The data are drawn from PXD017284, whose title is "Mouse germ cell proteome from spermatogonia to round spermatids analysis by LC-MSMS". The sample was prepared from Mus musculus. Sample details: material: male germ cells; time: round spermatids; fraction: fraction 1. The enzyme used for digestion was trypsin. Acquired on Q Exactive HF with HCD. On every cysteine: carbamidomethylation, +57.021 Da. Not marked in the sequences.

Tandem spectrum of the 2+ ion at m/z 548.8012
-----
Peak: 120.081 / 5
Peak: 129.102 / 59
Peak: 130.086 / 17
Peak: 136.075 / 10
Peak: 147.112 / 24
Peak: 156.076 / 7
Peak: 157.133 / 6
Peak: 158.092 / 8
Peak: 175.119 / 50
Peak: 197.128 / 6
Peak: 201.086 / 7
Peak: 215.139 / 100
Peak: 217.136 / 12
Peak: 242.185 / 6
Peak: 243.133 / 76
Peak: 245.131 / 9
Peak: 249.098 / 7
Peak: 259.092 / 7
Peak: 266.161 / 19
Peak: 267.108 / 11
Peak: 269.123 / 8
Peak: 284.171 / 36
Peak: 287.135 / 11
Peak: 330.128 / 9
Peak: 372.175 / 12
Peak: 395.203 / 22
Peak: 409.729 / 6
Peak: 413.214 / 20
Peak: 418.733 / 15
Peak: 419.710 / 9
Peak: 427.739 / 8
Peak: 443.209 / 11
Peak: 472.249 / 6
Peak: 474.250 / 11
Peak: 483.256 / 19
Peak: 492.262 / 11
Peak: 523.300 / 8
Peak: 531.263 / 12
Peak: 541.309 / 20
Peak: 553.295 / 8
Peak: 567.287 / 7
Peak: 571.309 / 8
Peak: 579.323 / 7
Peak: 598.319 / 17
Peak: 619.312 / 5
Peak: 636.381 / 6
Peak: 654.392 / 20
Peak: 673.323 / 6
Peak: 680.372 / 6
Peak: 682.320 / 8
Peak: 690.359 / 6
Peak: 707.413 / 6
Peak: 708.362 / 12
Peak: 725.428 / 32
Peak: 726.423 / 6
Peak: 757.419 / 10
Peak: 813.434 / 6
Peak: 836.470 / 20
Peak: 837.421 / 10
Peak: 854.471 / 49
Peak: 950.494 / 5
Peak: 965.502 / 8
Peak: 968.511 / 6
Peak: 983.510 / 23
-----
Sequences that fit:
1. LEEALKEHK [confident]
Modified residues: none; Molecular formula: C48H81N13O16; Calculated mass: 1095.5924 Da; Matched intensity: 68%; Protein match: Cilia- and flagella-associated protein 52 (Cfap52, Q5F201); Protein positions: 453-461; Order not shown by the fragments: none
Ions assigned:
-----
Peak: 120.081 / 5 "?"
Peak: 129.102 / 59 "y1-H2O"
Peak: 130.086 / 17 "y1-NH3"
Peak: 136.075 / 10 "?"
Peak: 147.112 / 24 "y1"
Peak: 156.076 / 7 "?"
Peak: 157.133 / 6 "?"
Peak: 158.092 / 8 "?"
Peak: 175.119 / 50 "?"
Peak: 197.128 / 6 "?"
Peak: 201.086 / 7 "internal EA"
Peak: 215.139 / 100 "a2"
Peak: 217.136 / 12 "?"
Peak: 242.185 / 6 "internal LK"
Peak: 243.133 / 76 "b2"
Peak: 245.131 / 9 "?"
Peak: 249.098 / 7 "internal EH-H2O"
Peak: 259.092 / 7 "internal EE"
Peak: 266.161 / 19 "y2-H2O"
Peak: 267.108 / 11 "internal EH"
Peak: 269.123 / 8 "?"
Peak: 284.171 / 36 "y2"
Peak: 287.135 / 11 "?"
Peak: 330.128 / 9 "internal EEA"
Peak: 372.175 / 12 "b3"
Peak: 395.203 / 22 "y3-H2O"
Peak: 409.729 / 6 "?"
Peak: 413.214 / 20 "y3"
Peak: 418.733 / 15 "y7-H2O^2+"
Peak: 419.710 / 9 "?"
Peak: 427.739 / 8 "y7^2+"
Peak: 443.209 / 11 "b4"
Peak: 472.249 / 6 "?"
Peak: 474.250 / 11 "?"
Peak: 483.256 / 19 "y8-H2O^2+"
Peak: 492.262 / 11 "y8^2+"
Peak: 523.300 / 8 "y4-H2O"
Peak: 531.263 / 12 "?"
Peak: 541.309 / 20 "y4"
Peak: 553.295 / 8 "?"
Peak: 567.287 / 7 "?"
Peak: 571.309 / 8 "?"
Peak: 579.323 / 7 "?"
Peak: 598.319 / 17 "?"
Peak: 619.312 / 5 "?"
Peak: 636.381 / 6 "y5-H2O"
Peak: 654.392 / 20 "y5"
Peak: 673.323 / 6 "?"
Peak: 680.372 / 6 "?"
Peak: 682.320 / 8 "?"
Peak: 690.359 / 6 "?"
Peak: 707.413 / 6 "y6-H2O"
Peak: 708.362 / 12 "?"
Peak: 725.428 / 32 "y6"
Peak: 726.423 / 6 "?"
Peak: 757.419 / 10 "?"
Peak: 813.434 / 6 "b7"
Peak: 836.470 / 20 "?"
Peak: 837.421 / 10 "?"
Peak: 854.471 / 49 "y7"
Peak: 950.494 / 5 "b8"
Peak: 965.502 / 8 "y8-H2O"
Peak: 968.511 / 6 "?"
Peak: 983.510 / 23 "y8"
-----